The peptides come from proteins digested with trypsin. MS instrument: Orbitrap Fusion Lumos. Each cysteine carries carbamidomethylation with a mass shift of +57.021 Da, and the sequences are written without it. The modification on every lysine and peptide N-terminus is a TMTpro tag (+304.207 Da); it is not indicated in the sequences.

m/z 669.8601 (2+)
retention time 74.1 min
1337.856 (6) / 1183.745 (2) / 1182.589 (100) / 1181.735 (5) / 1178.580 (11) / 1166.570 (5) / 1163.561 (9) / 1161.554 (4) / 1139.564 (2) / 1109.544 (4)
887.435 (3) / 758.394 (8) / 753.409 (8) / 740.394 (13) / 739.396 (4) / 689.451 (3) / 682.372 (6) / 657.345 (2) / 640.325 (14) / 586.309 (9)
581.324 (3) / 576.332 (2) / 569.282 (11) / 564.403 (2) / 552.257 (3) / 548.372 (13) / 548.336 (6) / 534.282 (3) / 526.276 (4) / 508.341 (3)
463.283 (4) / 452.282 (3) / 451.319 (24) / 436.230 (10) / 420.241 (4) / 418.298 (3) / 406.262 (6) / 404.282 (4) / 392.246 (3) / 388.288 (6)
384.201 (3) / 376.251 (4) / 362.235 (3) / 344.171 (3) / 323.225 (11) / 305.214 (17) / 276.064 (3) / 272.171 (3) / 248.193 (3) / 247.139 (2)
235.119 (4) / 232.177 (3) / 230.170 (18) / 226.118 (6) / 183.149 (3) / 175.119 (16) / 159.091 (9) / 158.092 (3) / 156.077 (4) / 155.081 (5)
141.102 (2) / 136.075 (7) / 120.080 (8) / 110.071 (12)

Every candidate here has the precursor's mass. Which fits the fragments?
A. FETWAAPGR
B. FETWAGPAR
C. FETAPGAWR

Which one? C, FETAPGAWR. b and y ions matched in the spectrum: 7 for A, 7 for B and 9 for C.

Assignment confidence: confident
Identified fragments:
* 175.119 = y1
* 586.309 = y5
* 657.345 = y6
* 758.394 = y7
* 887.435 = y8
* 452.282 = b1
* 581.324 = b2
* 682.372 = b3
* 753.409 = b4
* 158.092 = y1-NH3
* 344.171 = y2-NH3
* 569.282 = y5-NH3
* 640.325 = y6-NH3
* 226.118 = int APG
* 120.080 = imm F
* 159.091 = imm W
* 305.214 = cleaved tag